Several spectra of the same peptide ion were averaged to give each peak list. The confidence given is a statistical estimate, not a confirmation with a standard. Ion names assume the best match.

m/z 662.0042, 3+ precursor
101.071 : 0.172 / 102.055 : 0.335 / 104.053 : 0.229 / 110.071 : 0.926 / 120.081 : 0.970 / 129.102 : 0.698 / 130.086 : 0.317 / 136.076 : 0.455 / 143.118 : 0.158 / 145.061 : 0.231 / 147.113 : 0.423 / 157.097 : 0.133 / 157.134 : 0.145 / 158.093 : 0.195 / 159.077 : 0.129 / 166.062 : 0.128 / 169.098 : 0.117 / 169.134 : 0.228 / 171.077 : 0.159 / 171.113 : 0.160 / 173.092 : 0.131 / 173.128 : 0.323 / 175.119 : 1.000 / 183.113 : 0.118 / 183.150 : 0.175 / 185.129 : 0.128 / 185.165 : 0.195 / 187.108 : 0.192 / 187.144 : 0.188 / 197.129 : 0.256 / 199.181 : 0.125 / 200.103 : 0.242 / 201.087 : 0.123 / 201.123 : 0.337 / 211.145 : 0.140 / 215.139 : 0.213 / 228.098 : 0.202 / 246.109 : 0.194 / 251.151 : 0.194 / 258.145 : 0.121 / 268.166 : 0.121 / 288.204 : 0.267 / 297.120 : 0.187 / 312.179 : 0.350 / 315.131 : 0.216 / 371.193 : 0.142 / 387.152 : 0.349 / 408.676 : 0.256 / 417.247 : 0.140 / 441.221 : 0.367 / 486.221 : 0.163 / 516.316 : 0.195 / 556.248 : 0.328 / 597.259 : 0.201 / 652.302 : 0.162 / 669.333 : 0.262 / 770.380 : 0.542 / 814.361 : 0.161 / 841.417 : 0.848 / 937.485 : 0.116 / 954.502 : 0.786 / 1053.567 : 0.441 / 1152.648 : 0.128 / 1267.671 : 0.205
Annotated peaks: Imm-E at 102.06; Imm-H at 110.07; GV-CO internal at 129.10; b2 at 145.06; GV internal at 157.10; LA-CO internal at 157.13; y1-NH3 at 158.09; GT internal at 159.08; AT internal at 173.09; SL-CO internal at 173.13; y1 at 175.12; SL-H2O internal at 183.11; LA internal at 185.13; TI-CO internal at 187.14; TI-H2O internal at 197.13; SL internal at 201.12; TI internal at 215.14; b3-H2O at 228.10; b3 at 246.11; y2 at 312.18; b4-H2O at 315.13; GVDV internal at 371.19; DGVD internal at 387.15; y3 at 441.22; y4 at 556.25; y5-NH3 at 652.30; y5 at 669.33; y6 at 770.38; b9-H2O at 814.36; y7 at 841.42; y8 at 954.50; y9 at 1053.57; y10 at 1152.65; y11 at 1267.67
Suggested sequence: SGTSLDGVDVVLATIDEHR
Assignment confidence: almost certain, 99%
Chemical formula: C83H138N24O32 | Calculated monoisotopic mass: 1982.9909 Da | Intensity explained: 63% | Backbone bonds with an ion: 13 of 18 | Taxon: Escherichia coli | Stretches of unproven order: S1-G2, S4-V8

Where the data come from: This sample is of Escherichia coli origin. Precursors were fragmented using HCD.